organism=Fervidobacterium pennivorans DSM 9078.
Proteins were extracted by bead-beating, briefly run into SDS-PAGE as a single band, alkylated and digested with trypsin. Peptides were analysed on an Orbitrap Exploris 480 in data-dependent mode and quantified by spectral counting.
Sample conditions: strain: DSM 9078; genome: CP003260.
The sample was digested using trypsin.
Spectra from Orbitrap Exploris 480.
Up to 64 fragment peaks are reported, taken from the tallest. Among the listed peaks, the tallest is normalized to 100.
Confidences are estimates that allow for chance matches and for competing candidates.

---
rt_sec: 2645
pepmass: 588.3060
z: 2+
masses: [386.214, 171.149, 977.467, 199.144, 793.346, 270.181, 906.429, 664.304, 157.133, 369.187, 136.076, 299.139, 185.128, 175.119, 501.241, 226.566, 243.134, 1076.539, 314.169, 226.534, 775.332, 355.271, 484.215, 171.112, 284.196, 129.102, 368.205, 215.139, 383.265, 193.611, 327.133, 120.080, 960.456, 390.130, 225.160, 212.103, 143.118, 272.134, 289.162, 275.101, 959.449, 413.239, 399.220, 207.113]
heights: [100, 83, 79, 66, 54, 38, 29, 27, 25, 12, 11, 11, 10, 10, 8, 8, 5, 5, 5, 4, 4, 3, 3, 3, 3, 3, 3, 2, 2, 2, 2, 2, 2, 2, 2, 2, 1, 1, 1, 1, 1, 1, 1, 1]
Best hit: VVAIEYDPNR
Assignment confidence: 99%
Modified residues: none
Molecular formula: C52H82N14O17
Theoretical neutral mass: 1174.5982 Da
Error: -0.7 ppm
Share of listed intensity explained: 94%
Bond coverage: 9 of 9
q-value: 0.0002
Species: Fervidobacterium pennivorans
Observed mass: 1174.597 Da
Ion assignments: [(386.21, "y3"), (171.15, "a2"), (977.47, "y8"), (199.14, "b2"), (793.35, "y6"), (270.18, "b3"), (906.43, "y7"), (664.30, "y5"), (157.13, "AI-CO internal"), (369.19, "y3-NH3"), (136.08, "imm(Y)"), (185.13, "AI internal"), (175.12, "y1"), (501.24, "y4"), (243.13, "IE internal"), (1076.54, "y9"), (314.17, "AIE internal"), (775.33, "y6-H2O"), (355.27, "a4"), (484.22, "y4-NH3"), (171.11, "VA internal"), (284.20, "VAI internal"), (368.21, "y3-H2O"), (215.14, "IE-CO internal"), (383.27, "b4"), (212.10, "PN internal"), (143.12, "VA-CO internal"), (272.13, "y2-NH3"), (289.16, "y2"), (959.45, "y8-H2O"), (413.24, "VAIE internal")]